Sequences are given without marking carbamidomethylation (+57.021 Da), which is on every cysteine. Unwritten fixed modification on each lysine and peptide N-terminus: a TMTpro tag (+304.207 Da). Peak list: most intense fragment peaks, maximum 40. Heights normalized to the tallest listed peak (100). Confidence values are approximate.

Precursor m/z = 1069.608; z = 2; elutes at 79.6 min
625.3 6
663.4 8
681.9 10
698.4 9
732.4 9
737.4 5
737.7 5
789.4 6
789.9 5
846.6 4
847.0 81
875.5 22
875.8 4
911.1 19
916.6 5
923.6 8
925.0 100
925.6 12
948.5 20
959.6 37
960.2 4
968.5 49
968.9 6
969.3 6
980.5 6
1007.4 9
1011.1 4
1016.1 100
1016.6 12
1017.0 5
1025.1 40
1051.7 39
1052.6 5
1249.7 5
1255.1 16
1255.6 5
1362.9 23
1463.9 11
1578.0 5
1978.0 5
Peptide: KWGAPTITNDGVSIA
Conf.: 99%
Mods: only the fixed ones | Chemical formula: C84[13C]14H158N20[15N]4O28 | Calculated mass: 2137.2028 Da | Intensity explained: 77% | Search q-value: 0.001 | Precursor neutral mass: 2137.201 Da | Residues whose order the peaks leave open: P5-T6
Identified fragments: 681.9 is b7^2+ | 732.4 is b8^2+ | 737.4 is b1 | 789.4 is b9^2+ | 847.0 is b10^2+ | 875.5 is b11^2+ | 923.6 is b2 | 925.0 is b12^2+ | 959.6 is b13-H2O^2+ | 968.5 is b13^2+ | 980.5 is b3 | 1016.1 is b14-H2O^2+ | 1025.1 is b14^2+ | 1051.7 is b4 | 1052.6 is b4 M+1 | 1249.7 is b6 | 1362.9 is b7 | 1463.9 is b8 | 1578.0 is b9

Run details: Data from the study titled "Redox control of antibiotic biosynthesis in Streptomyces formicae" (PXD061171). The material is from Streptomyces formicae. Experimental condition: material: whole-cell biomass; medium: SFM agar; time: 5 days growth. Cleavage enzyme: trypsin. The mass spectrometer used was Orbitrap Eclipse, with CID as the fragmentation method. Fragment tolerance: 0.5 m/z.